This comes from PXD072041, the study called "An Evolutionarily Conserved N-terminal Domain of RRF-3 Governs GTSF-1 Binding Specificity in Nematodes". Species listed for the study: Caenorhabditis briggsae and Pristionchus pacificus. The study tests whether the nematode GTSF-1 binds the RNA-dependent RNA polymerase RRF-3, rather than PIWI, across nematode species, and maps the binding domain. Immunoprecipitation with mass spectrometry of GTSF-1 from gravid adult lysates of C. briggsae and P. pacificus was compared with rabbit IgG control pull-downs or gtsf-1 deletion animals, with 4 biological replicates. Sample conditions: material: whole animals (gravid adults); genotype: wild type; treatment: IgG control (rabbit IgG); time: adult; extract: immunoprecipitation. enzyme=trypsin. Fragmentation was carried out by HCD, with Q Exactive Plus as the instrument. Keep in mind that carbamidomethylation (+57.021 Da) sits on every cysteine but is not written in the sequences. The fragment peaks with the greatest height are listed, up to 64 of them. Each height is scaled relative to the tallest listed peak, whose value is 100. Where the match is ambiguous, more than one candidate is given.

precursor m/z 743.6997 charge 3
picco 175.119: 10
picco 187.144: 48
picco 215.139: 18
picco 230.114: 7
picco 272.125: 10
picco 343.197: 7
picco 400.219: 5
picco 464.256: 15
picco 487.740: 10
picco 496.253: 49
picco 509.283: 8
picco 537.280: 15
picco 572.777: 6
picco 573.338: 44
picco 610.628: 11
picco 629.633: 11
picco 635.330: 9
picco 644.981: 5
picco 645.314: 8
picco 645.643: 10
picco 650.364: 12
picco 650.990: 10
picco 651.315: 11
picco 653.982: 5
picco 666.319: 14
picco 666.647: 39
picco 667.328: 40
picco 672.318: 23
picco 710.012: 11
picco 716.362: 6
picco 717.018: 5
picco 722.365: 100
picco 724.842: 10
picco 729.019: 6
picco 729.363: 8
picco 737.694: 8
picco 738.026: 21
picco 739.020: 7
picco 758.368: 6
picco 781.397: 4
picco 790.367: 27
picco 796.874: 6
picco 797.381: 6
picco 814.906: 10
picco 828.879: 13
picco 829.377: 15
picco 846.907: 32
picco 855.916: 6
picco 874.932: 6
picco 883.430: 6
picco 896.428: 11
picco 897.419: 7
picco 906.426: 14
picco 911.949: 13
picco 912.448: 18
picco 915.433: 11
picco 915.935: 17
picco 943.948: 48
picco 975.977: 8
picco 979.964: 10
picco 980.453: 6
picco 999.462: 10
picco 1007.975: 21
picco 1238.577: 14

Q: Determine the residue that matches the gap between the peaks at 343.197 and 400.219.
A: The gap amounts to 57.022; the matching residue is glycine (G) at residue mass 57.021.

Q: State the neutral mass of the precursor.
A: 2228.077 Da [(m/z − 1.00728) × 3].

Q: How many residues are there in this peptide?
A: Its length is 19 residues.

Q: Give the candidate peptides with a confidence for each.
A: TLQGHLMDLNDM(+15.99)RDPTVTR (confidence 0.99)

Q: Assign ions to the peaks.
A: 175.119 y1; 187.144 a2; 215.139 b2; 343.197 b3; 400.219 b4; 464.256 y8-CH4SO²⁺; 487.740 y8-NH3²⁺; 496.253 y8²⁺; 509.283 a5; 537.280 b5; 573.338 y5; 629.633 y16³⁺; 635.330 y11-CH4SO²⁺; 650.364 b6; 667.328 y11²⁺; 672.318 y17³⁺; 710.012 y18³⁺; 722.365 precursor-CH4SO³⁺; 724.842 y12²⁺; 737.694 precursor-H2O³⁺; 738.026 precursor-NH3³⁺; 758.368 y13-CH4SO²⁺; 781.397 b7; 790.367 y13²⁺; 814.906 y14-CH4SO²⁺; 828.879 b14²⁺; 829.377 b14²⁺ iso1; 846.907 y14²⁺; 883.430 y15-CH4SO²⁺; 896.428 b8; 906.426 y15-H2O²⁺; 911.949 y16-CH4SO²⁺; 912.448 y16-CH4SO²⁺ iso1; 915.433 y15²⁺; 915.935 y15²⁺ iso1; 943.948 y16²⁺; 975.977 y17-CH4SO²⁺; 999.462 y17-NH3²⁺; 1007.975 y17²⁺; 1238.577 b11